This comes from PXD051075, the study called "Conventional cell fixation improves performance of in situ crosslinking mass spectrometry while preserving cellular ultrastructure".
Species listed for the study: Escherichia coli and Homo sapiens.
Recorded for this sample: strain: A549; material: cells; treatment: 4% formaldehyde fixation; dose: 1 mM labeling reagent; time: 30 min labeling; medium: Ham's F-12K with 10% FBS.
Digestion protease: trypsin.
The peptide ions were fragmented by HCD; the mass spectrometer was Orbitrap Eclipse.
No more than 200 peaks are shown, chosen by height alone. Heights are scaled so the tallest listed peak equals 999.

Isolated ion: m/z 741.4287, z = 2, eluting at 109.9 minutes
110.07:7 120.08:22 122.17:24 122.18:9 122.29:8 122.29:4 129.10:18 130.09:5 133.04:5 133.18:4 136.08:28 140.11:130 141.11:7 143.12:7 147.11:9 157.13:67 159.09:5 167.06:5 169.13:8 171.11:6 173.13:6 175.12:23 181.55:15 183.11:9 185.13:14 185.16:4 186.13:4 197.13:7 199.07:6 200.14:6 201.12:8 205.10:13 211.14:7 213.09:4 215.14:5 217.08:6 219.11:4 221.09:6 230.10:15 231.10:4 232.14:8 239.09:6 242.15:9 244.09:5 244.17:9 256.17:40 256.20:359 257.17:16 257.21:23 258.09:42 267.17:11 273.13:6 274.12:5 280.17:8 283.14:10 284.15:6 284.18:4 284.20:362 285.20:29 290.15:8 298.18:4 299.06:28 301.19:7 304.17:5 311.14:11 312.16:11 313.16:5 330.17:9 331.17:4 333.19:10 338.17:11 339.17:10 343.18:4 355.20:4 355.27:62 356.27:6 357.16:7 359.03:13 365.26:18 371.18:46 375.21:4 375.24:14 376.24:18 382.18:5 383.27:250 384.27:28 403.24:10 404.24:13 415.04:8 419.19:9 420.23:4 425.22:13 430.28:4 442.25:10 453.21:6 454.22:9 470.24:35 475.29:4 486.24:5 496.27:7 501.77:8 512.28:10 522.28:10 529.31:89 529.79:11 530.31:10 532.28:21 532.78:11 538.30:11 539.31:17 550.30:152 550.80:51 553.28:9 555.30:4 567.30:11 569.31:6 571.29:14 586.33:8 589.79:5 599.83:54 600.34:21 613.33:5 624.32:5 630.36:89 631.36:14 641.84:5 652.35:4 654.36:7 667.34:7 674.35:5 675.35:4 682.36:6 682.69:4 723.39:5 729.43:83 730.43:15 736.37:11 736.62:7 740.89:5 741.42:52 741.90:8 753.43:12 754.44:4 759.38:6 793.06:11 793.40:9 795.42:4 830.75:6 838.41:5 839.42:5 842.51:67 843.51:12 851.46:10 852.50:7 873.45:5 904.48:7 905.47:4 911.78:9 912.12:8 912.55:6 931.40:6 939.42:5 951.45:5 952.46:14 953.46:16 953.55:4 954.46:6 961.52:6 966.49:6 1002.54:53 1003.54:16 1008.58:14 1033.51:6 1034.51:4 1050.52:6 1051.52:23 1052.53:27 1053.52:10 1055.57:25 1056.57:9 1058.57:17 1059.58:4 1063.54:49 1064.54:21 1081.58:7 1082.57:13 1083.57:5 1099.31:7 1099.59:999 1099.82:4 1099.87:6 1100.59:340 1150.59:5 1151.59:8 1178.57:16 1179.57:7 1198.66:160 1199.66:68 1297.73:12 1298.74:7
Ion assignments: {"175.12": "y1 +R", "232.14": "y2 +G", "333.19": "y3 +T", "529.31": "y5 +PV", "630.36": "y6 +T", "729.43": "y7 +V", "842.51": "y8 +L", "1002.54": "y9 +C(+57.02)", "501.77": "y9^2+", "1099.59": "y10 +P", "550.30": "y10^2+", "1198.66": "y11 +V", "599.83": "y11^2+", "1297.73": "y12 +V", "284.20": "b2 +K(+56.03)V", "383.27": "b3 +V", "753.43": "b6 +PC(+57.02)L", "852.50": "b7 +V", "953.55": "b8 +T", "512.28": "y5-NH3", "613.33": "y6-NH3", "1081.58": "y10-H2O", "1082.57": "y10-NH3", "267.17": "b2-NH3", "365.26": "b3-H2O", "157.13": "a1", "256.20": "a2", "355.27": "a3", "741.42": "precursor^2+", "169.13": "int VP-CO", "173.13": "int VT-CO", "183.11": "int VT-H2O", "197.13": "int VP", "201.12": "int VT", "230.10": "int PC(+57.02)-CO", "258.09": "int PC(+57.02)", "274.12": "int C(+57.02)L", "280.17": "int VTP-H2O", "298.18": "int VTP", "355.20": "int PVTG", "357.16": "int VPC(+57.02)", "371.18": "int PC(+57.02)L", "470.24": "int VPC(+57.02)L", "571.29": "int PC(+57.02)LVT", "133.04": "immonium C(cam)", "231.10": "int PC(+57.02)-CO iso1", "257.21": "a2 iso1", "285.20": "b2 iso1", "356.27": "a3 iso1", "384.27": "b3 iso1", "530.31": "y5 iso1", "550.80": "y10^2+ iso1", "600.34": "y11^2+ iso1", "631.36": "y6 iso1", "730.43": "y7 iso1", "754.44": "b6 iso1", "843.51": "y8 iso1", "1003.54": "y9 iso1", "1083.57": "y10-NH3 iso1", "1100.59": "y10 iso1", "1199.66": "y11 iso1", "1298.74": "y12 iso1"}
Sequence: K(+56.03)VVPC(+57.02)LVTPVTGR (confidence 0.85)
Error: -0.5 ppm
Matched intensity: 74%
Bonds covered: 11 of 12
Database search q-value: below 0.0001
Protein match: Filamin-B (FLNB, O75369)
Residues the ladder does not order: P9-V10